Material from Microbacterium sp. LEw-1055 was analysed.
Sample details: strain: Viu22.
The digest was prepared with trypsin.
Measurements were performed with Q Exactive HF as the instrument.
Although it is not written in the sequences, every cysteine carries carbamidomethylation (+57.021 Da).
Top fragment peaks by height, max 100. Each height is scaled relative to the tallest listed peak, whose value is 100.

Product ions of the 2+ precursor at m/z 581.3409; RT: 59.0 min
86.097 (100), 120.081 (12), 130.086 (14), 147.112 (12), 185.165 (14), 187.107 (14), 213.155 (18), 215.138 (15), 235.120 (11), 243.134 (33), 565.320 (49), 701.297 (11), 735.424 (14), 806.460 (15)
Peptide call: ELLAAVPHVGR
Reliability: fairly confident, 90%
Modified residues: none
Intensity explained: 72%
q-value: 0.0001
Measured neutral mass: 1160.667 Da
Order not fixed by the main ion series: E1-L2, A5-V6, P7-R11
What each peak is:
immonium L/I: 86.097
a2: 215.138
int PH: 235.120
b2: 243.134
y5: 565.320
y7: 735.424
y8: 806.460